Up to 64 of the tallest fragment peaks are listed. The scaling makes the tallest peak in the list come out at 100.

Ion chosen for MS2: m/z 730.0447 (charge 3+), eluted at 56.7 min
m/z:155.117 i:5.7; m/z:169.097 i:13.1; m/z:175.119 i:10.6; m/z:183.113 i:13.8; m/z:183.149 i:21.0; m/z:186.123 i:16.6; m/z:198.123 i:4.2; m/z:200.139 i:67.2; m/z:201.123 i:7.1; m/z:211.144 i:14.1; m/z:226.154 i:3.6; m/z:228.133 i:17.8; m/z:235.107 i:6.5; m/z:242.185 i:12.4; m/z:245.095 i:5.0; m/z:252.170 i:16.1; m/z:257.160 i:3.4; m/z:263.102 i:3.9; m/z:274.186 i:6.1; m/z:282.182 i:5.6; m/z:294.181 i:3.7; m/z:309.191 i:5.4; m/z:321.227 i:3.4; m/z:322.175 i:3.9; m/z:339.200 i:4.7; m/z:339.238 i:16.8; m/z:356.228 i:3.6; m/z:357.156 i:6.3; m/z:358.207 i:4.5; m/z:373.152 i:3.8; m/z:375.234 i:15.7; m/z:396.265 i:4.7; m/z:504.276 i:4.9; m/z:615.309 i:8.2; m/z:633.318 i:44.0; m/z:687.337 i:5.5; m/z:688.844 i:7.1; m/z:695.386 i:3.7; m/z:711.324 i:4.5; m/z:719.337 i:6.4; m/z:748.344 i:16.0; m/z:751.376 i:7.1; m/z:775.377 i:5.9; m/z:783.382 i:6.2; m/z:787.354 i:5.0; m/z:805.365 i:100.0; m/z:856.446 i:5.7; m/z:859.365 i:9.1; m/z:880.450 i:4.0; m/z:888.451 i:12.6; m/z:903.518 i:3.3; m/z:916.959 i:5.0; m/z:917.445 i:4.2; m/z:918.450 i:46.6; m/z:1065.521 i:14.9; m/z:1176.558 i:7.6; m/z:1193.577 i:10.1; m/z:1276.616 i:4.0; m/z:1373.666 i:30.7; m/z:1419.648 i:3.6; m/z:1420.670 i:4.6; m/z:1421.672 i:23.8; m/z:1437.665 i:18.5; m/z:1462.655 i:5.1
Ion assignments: y1 at 175.119, internal TV-H2O at 183.113, internal PI-CO at 183.149, a2 at 200.139, internal TV at 201.123, internal PI at 211.144, internal KP at 226.154, b2 at 228.133, internal LK at 242.185, internal PM(ox) at 245.095, y2-NH3 at 257.160, y2 at 274.186, b3-NH3 at 339.200, internal LKP at 339.238, b3 at 356.228, y3-NH3 at 358.207, internal PM(ox)Q at 373.152, y3 at 375.234, y4 at 504.276, y5-H2O at 615.309, y5 at 633.318, y12-CH4SO^2 at 687.337, y12^2 at 719.337, y6 at 748.344, y7-H2O at 787.354, y7 at 805.365, y15^2 at 916.959, y8 at 918.450, y9 at 1065.521, y10-NH3 at 1176.558, y10 at 1193.577, y11-CH4SO at 1276.616, y12-CH4SO at 1373.666, y12-H2O at 1419.648, y12 at 1437.665
Likeliest peptide: NLKPIK(cam)PM(ox)QFLGDEETVR - very low or NLK(cam)PIKPM(ox)QFLGDEETVR - very low

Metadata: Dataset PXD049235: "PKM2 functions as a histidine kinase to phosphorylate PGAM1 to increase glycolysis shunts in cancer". Species of origin: Homo sapiens. The sample: strain: A549; material: cells; extract: PGAM1 immunoprecipitate, in-gel digest. Digestion was done with trypsin. Peptides were fragmented with HCD and the spectra were recorded on Q Exactive HF.